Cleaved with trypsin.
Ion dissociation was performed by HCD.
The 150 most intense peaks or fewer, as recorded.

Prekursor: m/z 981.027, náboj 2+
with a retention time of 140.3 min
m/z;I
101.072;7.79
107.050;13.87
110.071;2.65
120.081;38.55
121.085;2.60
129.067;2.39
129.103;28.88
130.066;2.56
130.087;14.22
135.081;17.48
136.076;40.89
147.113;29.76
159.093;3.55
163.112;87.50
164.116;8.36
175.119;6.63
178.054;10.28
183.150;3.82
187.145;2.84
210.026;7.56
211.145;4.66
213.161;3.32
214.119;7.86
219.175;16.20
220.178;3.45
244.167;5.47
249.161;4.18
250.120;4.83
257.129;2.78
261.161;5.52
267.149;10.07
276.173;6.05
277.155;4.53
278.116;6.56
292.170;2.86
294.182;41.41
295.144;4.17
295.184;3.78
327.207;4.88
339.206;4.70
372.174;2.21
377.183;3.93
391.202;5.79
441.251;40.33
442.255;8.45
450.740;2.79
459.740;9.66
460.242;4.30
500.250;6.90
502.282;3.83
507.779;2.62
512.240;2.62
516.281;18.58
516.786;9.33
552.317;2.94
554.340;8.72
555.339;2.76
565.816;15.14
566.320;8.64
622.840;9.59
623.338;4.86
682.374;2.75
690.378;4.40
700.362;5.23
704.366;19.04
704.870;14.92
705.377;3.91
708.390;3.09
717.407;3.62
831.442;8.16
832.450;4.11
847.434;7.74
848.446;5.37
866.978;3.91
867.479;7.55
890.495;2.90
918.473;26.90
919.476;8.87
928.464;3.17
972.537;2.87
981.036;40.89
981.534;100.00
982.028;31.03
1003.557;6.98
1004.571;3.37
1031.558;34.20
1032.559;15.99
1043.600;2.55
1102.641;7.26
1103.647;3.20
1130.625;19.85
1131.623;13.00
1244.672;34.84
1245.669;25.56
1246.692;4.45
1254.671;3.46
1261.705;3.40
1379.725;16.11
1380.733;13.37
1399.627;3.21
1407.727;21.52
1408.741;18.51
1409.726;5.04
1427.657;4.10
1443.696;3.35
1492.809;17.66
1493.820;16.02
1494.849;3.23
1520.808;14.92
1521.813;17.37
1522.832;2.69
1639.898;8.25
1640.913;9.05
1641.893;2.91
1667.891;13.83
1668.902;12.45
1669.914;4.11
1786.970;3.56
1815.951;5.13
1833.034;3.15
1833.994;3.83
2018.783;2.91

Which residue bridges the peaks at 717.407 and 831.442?
Subtraction gives 114.035, which matches the residue mass of asparagine (N) (114.043).

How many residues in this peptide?
Peptide length = 16 residues.

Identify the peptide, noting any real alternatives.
{"LDRDTVFALVNYIFFK": "99%"}

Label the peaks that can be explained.
y1 at 147.113, y2 at 294.182, y3 at 441.251, y4 at 554.340, y5 at 717.407, y6 at 831.442, y8 at 1043.600, y10 at 1261.705, y14 2+ at 866.978, b4 at 500.250, b6 at 700.362, b7 at 847.434, b8 at 918.473, b8 2+ at 459.740, b9 at 1031.558, b9 2+ at 516.281, b10 at 1130.625, b10 2+ at 565.816, b11 at 1244.672, b11 2+ at 622.840, b12 at 1407.727, b12 2+ at 704.366, b13 at 1520.808, b14 at 1667.891, y1-H2O at 129.103, y1-NH3 at 130.087, y2-H2O at 276.173, y2-NH3 at 277.155, b8-H2O 2+ at 450.740, a9 at 1003.557, a14 at 1639.898, prec 2+ at 981.036, int LV at 213.161, int VN at 214.119, int NY-CO at 250.120, int IF at 261.161, int FF-CO at 267.149, int NY at 278.116, int FF at 295.144, int VNY at 377.183, int NYI at 391.202, imm. F at 120.081, imm. Y at 136.076, imm. F 13C at 121.085, y2 13C at 295.184, y3 13C at 442.255, b8 2+ 13C at 460.242, b9 2+ 13C at 516.786, y4 13C at 555.339, b10 2+ 13C at 566.320, b11 2+ 13C at 623.338, b12 2+ 13C at 704.870, b12 2+ 13C2 at 705.377, y6 13C at 832.450, y14 2+ 13C at 867.479, b8 13C at 919.476, b9 13C at 1032.559, b10 13C at 1131.623, b11 13C at 1245.669, b12 13C at 1408.741, b13 13C at 1521.813, a14 13C at 1640.913, b14 13C at 1668.902, b14 13C2 at 1669.914

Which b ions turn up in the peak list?
b4, b6, b7, b8, b9, b10, b11, b12, b13 and b14.

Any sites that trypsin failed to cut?
Cleavage was missed after R3, for a total of 1.

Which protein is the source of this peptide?
Alpha-1-antitrypsin (SERPINA1, P01009), residues 200 to 215.